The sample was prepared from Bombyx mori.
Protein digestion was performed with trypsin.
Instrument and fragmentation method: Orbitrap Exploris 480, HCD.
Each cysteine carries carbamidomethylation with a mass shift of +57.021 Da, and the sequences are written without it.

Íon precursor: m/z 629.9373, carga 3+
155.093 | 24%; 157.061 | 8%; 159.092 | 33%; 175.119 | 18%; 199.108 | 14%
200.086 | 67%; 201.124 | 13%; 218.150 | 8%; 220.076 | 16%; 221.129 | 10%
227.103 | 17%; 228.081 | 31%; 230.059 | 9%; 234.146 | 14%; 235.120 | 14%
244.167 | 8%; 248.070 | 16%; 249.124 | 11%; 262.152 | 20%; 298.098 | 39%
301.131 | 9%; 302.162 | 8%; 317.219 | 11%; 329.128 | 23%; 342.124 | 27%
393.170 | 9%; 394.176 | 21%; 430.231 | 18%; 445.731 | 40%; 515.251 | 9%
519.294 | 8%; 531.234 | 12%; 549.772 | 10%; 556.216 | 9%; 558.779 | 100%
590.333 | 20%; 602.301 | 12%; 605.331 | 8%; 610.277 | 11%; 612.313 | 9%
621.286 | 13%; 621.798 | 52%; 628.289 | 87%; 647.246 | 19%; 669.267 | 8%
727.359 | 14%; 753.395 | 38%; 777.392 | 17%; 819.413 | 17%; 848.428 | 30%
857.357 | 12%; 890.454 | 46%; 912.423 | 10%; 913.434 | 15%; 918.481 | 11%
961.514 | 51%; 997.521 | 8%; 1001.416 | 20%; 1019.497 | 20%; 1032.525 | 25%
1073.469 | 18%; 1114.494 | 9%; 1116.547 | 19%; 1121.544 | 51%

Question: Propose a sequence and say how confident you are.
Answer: CSVEGNPACWVPHSCK
Certainty: 0.98

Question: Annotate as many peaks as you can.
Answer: [(394.176, "y_3"), (531.234, "y_4"), (628.289, "y_5"), (727.359, "y_6"), (913.434, "y_7"), (1073.469, "y_8"), (621.286, "y_10^2"), (248.070, "b_2"), (647.246, "b_6"), (610.277, "y_5-H2O"), (230.059, "b_2-H2O"), (329.128, "b_3-H2O"), (220.076, "a_2"), (159.092, "Imm-W")]

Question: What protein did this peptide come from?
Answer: Chitin deacetylase 1 (CDA1, H9J9M0), residues 489 to 504 (other genes whose proteins hold it: 1).

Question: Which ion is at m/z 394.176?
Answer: Assignment for m/z 394.176: y_3, i.e. the last 3 residues (SCK), charge 1+.